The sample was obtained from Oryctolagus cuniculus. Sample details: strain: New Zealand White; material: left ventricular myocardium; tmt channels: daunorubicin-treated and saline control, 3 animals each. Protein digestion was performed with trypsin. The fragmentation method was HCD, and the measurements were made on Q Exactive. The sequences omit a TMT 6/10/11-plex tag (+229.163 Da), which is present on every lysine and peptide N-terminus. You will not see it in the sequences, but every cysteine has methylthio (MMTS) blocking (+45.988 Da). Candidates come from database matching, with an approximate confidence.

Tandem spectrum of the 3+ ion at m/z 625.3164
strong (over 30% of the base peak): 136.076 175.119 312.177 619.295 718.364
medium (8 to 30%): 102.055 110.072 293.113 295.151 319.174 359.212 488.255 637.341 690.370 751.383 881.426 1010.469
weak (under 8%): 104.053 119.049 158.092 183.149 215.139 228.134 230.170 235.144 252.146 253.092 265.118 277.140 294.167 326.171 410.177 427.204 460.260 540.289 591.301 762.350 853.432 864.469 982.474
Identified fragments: y2 312.177; imm(Y) 136.076; b4 718.364; b3 619.295; y1 175.119; b2 488.255; y5 637.341; imm(E) 102.055; b5 881.426; imm(H) 110.072; b6 1010.469; b1 359.212; y5^2 319.174; y6 751.383; internal YE 293.113; y2-NH3 295.151; a4 690.370; imm(M) 104.053; a3 591.301; a2 460.260; y3 427.204; y4 540.289; internal YE-CO 265.118; y7 864.469; cleaved tag 230.170; y3-NH3 410.177; y2-H2O 294.167; internal DH 253.092; internal PLD 326.171; a5 853.432; y1-NH3 158.092; a6 982.474; internal LN 228.134
Likeliest peptide: EEMVYELNPLDHR
Confidence: very high
Also possible: none
Modifications: only the fixed ones | Formula: C79[13C]4H129N20[15N]O26S | Calculated mass: 1872.9243 Da | Bond coverage: 12 of 12 | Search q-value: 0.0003 | Source protein: Uncharacterized protein (LOC127488891, G1SS91) | Residues: 941-953 | Taxon: Oryctolagus cuniculus | Stretches of unproven order: none